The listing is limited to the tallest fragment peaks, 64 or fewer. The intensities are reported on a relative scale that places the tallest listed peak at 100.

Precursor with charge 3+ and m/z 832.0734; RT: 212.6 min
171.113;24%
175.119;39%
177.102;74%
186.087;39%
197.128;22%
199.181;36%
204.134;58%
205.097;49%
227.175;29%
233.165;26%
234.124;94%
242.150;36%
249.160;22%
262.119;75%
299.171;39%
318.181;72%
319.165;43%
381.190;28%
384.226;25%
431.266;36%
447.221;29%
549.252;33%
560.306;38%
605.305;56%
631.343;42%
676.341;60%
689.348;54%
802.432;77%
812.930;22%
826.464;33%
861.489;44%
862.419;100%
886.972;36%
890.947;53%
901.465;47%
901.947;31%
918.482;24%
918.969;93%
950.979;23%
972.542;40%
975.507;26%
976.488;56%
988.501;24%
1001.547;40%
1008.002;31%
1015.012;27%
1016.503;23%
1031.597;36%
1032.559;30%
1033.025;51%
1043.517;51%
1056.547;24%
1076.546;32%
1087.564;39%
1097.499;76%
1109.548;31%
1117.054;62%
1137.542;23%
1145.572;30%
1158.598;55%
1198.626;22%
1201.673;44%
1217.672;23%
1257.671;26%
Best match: GFGFANVDDEK[Carboxymethyl]VADAVIEQLNGK 30%
Precursor neutral mass: 2493.198 Da
Fragment matches: a2 = 177.10; y2 = 204.13; b2 = 205.10; a3 = 234.12; b3 = 262.12; y3 = 318.18; y4 = 431.27; y17++ = 950.98; y18++ = 1008.00; y19++ = 1043.52; y20++ = 1117.05; b21-NH3++ = 1137.54; y21++ = 1145.57

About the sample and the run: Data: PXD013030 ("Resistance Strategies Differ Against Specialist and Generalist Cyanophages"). Experimental condition: organism: Synechococcus; treatment: cyanophage infection. Proteins were cut into peptides with trypsin. Mass spectrometer Q Exactive, fragmentation HCD.